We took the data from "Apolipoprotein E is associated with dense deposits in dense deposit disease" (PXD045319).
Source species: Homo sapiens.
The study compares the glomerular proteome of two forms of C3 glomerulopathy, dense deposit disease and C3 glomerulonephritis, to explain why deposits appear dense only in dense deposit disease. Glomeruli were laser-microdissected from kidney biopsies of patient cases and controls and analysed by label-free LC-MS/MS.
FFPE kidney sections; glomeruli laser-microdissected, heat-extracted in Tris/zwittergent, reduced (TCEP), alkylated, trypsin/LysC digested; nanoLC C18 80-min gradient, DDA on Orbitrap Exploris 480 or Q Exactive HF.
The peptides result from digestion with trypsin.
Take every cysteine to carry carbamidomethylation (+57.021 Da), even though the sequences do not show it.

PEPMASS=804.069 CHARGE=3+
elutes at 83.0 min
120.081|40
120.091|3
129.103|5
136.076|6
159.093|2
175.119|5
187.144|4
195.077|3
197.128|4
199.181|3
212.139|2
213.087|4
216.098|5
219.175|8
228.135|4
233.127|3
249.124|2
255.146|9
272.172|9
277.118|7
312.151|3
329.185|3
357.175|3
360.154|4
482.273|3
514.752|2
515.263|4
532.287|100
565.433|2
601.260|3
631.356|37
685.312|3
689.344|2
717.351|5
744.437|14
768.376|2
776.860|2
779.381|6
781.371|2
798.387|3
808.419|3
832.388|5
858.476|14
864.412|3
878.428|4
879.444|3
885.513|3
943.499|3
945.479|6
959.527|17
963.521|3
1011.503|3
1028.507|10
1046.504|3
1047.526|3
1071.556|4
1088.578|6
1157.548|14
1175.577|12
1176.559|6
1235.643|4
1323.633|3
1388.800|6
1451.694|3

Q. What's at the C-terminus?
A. Residue: arginine (R).

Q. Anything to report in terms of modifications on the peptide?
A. Yes: deamidation on Q13.

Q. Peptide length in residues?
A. 21 residues.

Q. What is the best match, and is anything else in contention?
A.
  FDGALNVDLTEFQ[+0.9840]TNLVPYPR, probability 0.99

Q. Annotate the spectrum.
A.
y4	532.287
immonium F	120.081
y5	631.356
y8	959.527
b11-H2O	1157.548
y6	744.437
y7	858.476
b11	1175.577
b10-H2O	1028.507
y2-NH3	255.146
y2	272.172
int. EF	277.118
y9	1088.578
b9	945.479
immonium Y	136.076
b8	832.388
b7	717.351
int. TN	216.098
y1	175.119
y4-NH3	515.263
y9-NH3	1071.556
int. VP	197.128
y10	1235.643
int. LN	228.135
b13	1451.694
parent-NH3+++	798.387
b6-NH3	601.260
int. DGAL	357.175
b10	1046.504
int. TNL	329.185
int. EF-CO	249.124

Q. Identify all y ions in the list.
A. y1, y2, y4, y5, y6, y7, y8, y9 and y10.

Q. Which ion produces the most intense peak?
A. m/z 532.287 = y4; the last 4 residues (PYPR), charge 1+.

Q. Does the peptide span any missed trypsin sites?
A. Zero.

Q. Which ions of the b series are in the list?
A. b7, b8, b9, b10, b11 and b13.